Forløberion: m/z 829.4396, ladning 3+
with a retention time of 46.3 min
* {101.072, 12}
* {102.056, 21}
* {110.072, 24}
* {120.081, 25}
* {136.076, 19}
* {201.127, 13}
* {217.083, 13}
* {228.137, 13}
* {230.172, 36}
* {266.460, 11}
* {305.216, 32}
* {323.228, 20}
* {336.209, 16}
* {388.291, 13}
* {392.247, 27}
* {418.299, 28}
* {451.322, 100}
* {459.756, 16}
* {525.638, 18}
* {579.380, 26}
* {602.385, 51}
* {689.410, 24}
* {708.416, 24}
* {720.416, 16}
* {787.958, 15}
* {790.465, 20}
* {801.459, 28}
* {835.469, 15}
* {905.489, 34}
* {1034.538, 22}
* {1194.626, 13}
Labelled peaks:
ion	m/z
y1 +K(+304.21)	451.32
y2 +Q	579.38
y3 +E	708.42
b1 +(+304.21)-S	392.25
b3 +PL	602.39
b4 +S	689.41
b5 +T	790.47
b6 +D	905.49
b7 +E	1034.54
int. TD	217.08
imm Q	101.07
imm E	102.06
tag ion	305.22
Rank 1: (+304.21)-SPLSTDEC(+57.02)TIQELEQK(+304.21) (99%)
Mass error: +4.1 ppm; Protein's organism: Mus musculus; Neutral mass: 2485.297 Da

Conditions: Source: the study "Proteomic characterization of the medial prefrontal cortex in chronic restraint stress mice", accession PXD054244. Sample species: Mus musculus. Conditions of this sample: material: medial prefrontal cortex. Peptides were generated by digestion with trypsin. The mass spectrometer used for acquisition was Orbitrap Fusion Lumos.